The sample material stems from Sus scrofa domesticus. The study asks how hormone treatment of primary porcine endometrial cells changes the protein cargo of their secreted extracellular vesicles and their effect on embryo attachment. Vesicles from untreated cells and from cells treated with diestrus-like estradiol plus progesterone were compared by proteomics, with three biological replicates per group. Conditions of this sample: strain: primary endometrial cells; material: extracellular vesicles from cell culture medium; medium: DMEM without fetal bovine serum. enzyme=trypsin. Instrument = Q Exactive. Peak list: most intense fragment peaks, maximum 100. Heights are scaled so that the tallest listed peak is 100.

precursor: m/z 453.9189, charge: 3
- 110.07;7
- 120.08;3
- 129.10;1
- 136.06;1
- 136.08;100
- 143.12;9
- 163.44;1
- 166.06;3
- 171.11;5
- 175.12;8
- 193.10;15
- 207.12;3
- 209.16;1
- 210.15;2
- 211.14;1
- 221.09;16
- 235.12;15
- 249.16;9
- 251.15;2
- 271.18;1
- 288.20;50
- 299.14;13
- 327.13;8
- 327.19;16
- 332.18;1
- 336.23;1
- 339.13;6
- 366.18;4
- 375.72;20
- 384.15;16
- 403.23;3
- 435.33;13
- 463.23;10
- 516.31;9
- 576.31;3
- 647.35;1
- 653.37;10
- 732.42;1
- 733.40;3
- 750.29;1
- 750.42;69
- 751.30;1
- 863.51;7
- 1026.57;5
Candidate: LGYYLPHLDLR
Certainty: 0.99
Alternative assignments: none
Elemental formula: C65H98N16O16 | Theoretical neutral mass: 1358.7347 Da | Error: +0.1 ppm | Bond coverage: 9 of 10 | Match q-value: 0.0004 | Source protein: SEA domain-containing protein (A0A8D0I471) | Residues: 242-252 | Residues whose order the peaks leave open: L1-G2
Peak labels:
175.12,y1
288.20,y2
403.23,y3
516.31,y4
653.37,y5
327.19,y5(2+)
750.42,y6
375.72,y6(2+)
863.51,y7
1026.57,y8
171.11,b2
271.18,y2-NH3
733.40,y6-NH3
143.12,a2
193.10,GY-CO internal
207.12,PH-CO internal
211.14,LP internal
221.09,GY internal
235.12,PH internal
251.15,HL internal
299.14,YY-CO internal
327.13,YY internal
366.18,HLD internal
384.15,GYY internal
463.23,PHLD internal
576.31,PHLDL internal
110.07,immonium H
136.08,immonium Y